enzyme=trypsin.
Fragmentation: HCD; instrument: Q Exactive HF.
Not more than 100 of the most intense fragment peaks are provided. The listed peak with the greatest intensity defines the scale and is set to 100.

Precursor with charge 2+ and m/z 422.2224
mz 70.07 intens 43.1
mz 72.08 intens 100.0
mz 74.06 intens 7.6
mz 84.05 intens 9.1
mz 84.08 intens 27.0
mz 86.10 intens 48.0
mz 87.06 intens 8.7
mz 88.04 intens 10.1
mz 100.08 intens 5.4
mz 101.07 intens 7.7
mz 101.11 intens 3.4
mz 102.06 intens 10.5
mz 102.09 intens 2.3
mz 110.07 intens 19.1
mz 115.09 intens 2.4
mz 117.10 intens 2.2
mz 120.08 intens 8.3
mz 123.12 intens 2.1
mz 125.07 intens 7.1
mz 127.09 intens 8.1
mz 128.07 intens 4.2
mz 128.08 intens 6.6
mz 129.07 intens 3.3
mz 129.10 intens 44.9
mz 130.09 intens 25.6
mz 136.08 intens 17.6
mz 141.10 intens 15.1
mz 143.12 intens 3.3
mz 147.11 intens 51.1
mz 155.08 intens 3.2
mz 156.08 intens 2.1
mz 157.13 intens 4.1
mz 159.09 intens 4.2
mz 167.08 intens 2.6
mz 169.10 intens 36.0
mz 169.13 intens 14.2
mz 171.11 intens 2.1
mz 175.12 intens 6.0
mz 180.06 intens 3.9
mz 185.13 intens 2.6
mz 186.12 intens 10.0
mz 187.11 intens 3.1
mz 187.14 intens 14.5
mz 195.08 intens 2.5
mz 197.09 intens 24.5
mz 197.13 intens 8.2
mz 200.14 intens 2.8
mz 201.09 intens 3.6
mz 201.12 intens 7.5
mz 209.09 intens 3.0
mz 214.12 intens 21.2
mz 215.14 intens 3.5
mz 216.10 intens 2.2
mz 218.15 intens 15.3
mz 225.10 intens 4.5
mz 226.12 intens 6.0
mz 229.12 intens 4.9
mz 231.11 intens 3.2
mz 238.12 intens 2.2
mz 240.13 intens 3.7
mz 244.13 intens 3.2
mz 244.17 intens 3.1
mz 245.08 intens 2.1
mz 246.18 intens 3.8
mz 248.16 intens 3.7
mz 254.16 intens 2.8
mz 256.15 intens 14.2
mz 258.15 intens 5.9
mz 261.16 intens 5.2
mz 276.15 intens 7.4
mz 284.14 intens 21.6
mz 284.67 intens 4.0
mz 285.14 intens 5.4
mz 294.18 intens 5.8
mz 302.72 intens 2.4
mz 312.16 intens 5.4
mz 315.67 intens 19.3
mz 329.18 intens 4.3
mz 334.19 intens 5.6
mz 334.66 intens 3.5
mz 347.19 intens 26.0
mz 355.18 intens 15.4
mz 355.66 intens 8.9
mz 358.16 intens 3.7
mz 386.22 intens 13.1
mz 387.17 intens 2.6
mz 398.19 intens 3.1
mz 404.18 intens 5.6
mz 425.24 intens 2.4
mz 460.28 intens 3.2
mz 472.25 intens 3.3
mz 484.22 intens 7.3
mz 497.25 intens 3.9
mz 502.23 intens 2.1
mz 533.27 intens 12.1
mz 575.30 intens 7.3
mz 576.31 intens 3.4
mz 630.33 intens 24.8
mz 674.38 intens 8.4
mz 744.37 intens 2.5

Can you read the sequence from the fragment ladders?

A neutral mass of 842.430 Da follows from the precursor at m/z 422.2224 with charge 2+.

y fragments, read from the C-terminus, starting with one water and one proton (19.018):
y1 147.11: +128.09 = K
y2 276.15: +129.04 = E
y3 347.19: +71.04 = A
y4 533.27: +186.08 = W
y5 630.33: +97.06 = P
y6 744.37: +114.04 = N
Gap from the last y ion to MH+: 99.07 = V

The b ions, taken from the N-terminus, build up from a proton (1.007):
b2 214.12: +213.11 = a gap that could be G + R, or N + V
b4 497.25: +283.13 = a gap that could be P + W
(MH+ - H2O) less the final b ion: 328.18 = a stretch that the mass alone does not identify

The match is the peptide VNPWAEK. Its calculated mass is 842.429 Da.

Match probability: 99%
Labelled peaks:
ion	m/z
Imm-P	70.07
Imm-V	72.08
Imm-E-H2O	84.05
Imm-K-NH3	84.08
Imm-N	87.06
Imm-K	101.11
Imm-E	102.06
y1-H2O	129.10
y1-NH3	130.09
y1	147.11
Imm-W	159.09
a2	186.12
b2-NH3	197.09
b2	214.12
y2-H2O	258.15
y2	276.15
y5++	315.67
y3-H2O	329.18
y3	347.19
internal-PWA	355.18
internal-WAE	387.17
internal-PWAE	484.22
b4	497.25
y4	533.27
y5	630.33
y6	744.37